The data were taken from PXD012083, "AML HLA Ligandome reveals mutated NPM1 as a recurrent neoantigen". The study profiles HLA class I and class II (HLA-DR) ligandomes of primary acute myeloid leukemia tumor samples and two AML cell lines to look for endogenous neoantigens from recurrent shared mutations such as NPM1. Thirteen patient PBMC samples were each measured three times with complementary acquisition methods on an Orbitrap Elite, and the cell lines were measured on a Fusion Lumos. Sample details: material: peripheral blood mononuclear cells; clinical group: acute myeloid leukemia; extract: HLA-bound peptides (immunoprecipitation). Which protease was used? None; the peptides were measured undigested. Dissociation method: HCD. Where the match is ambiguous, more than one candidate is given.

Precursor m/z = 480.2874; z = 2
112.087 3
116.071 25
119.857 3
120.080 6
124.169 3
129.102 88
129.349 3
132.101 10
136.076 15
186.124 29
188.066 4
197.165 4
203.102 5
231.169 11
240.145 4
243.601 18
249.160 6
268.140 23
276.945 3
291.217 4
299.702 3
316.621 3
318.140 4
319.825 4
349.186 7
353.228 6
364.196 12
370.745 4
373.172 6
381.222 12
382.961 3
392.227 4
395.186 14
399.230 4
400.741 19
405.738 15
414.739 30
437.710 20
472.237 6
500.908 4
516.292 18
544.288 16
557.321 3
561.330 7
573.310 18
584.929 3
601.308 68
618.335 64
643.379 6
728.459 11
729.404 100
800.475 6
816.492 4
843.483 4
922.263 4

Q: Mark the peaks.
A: imm(R-17) 112.09 | y1 132.10 | imm(Y) 136.08 | internal-GK 186.12 | y2 231.17 | a2 240.15 | b2 268.14 | internal-YGK 349.19 | a3 353.23 | b3-17 364.20 | b3 381.22 | b7-18(2+) 405.74 | b7(2+) 414.74 | a4 516.29 | b4 544.29 | a5 573.31 | b5 601.31 | b6 729.40

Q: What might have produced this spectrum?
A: (pyro)-QRLYGKVL [0.99]

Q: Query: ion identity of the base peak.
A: The m/z 729.404 peak is b6, meaning the first 6 residues (QRLYGK), charge 1+.

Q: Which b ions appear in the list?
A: b2, b3, b4, b5, b6 and b7.

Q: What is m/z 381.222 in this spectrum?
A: The ion at m/z 381.222 is b3, corresponding to the first 3 residues (QRL), charge 1+.

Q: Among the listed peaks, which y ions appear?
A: y1 and y2.